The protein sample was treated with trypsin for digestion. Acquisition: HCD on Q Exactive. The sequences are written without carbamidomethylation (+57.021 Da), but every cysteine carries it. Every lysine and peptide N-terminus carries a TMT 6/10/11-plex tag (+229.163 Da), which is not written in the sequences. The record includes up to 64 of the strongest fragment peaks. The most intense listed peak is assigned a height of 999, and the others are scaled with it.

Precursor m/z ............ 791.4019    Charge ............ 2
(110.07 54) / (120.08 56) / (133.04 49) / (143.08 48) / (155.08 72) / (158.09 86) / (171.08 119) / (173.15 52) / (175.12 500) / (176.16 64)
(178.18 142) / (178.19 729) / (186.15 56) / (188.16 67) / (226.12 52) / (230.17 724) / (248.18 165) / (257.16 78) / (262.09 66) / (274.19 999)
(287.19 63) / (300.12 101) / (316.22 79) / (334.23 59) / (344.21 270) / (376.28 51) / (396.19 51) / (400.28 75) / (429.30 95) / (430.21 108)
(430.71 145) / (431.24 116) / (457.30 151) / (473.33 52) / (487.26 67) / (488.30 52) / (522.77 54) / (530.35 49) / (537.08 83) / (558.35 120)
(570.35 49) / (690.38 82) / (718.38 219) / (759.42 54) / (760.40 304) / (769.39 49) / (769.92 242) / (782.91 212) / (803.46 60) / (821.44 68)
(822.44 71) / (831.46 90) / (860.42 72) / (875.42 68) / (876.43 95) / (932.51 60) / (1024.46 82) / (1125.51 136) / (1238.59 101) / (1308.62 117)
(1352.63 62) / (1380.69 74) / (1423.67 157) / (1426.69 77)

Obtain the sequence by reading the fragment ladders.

The precursor's neutral mass is 1580.789 Da, given m/z 791.4019 and charge 2+.

From a start of water plus a proton (19.018), the y ions read from the C-terminal end:
y1 175.12: +156.10 = R
y2 274.19: +99.07 = V
y? 1024.46: +750.27 = a gap that this step does not resolve
y? 1125.51: +101.05 = T
y? 1238.59: +113.08 = L/I
Step from the last y ion to MH+: 343.21 = N with the terminal +229.16

b-ion series, N-terminus onward, starting at 1.007 (a proton):
b1 344.21: +343.20 = N with the terminal +229.16
b2 457.30: +113.09 = L/I
b3 558.35: +101.05 = T
b4 718.38: +160.03 = C(+57.02)
b5 831.46: +113.08 = L/I
b6 932.51: +101.05 = T
b? 1308.62: +376.11 = a gap that this step does not resolve
Remainder from the last b ion to MH+ minus water: 255.17 = a gap that could be R + V

These steps get as far as NLTCLT<gap 376.11>VR, leaving the gaps open. L = Leu or Ile.

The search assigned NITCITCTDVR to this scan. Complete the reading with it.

C[Carbamidomethyl]TD accounts for the 376.11 gap (calc. 376.105).
Its calculated mass is 1580.785 Da, and the precursor gives 1580.789.

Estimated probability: 99%
Annotated peaks: y(1) = 175.12; y(2) = 274.19; y(8) = 1024.46; y(9) = 1125.51; y(10) = 1238.59; b(1) = 344.21; b(2) = 457.30; b(3) = 558.35; b(4) = 718.38; b(5) = 831.46; b(6) = 932.51; b(9) = 1308.62; y(1)-NH3 = 158.09; y(2)-NH3 = 257.16; a(1) = 316.22; a(2) = 429.30; a(3) = 530.35; a(4) = 690.38; a(5) = 803.46; C(cam) immonium = 133.04; whole tag = 230.17